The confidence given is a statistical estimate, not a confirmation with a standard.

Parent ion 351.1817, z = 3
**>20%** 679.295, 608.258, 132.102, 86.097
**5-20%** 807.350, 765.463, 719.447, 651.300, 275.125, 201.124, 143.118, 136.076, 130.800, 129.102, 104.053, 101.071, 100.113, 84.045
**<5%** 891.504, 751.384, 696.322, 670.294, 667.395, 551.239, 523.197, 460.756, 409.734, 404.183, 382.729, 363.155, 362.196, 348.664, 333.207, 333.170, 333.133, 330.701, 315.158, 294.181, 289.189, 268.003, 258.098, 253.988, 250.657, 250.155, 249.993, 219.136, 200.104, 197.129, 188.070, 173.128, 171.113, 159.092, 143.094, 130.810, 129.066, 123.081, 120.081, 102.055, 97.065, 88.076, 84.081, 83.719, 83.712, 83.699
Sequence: HHFEGAQIL - confident, 99%
Mods: none; Calculated mass: 1050.5247 Da; Intensity explained: 56%; Cleavages seen: 6 of 8; Protein match: Unconventional myosin-VI (MYO6, Q9UM54); Taxon: Homo sapiens; Observed mass: 1050.523 Da
What each peak is:
84.045 imm E-H2O
86.097 imm L/I
101.071 imm Q
102.055 imm E
120.081 imm F
129.066 int GA
132.102 y1
200.104 int AQ
275.125 b2
404.183 b7 2+
551.239 b4
608.258 b5
651.300 a6
679.295 b6
807.350 b7

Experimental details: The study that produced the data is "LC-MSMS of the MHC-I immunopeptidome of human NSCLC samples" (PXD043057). Source species: Homo sapiens. Experimental condition: material: lung tumor tissue; clinical group: non-small cell lung carcinoma; extract: MHC class I immunoprecipitation (W6/32), eluted peptides. The samples were not digested with a protease. Recorded on orbitrap.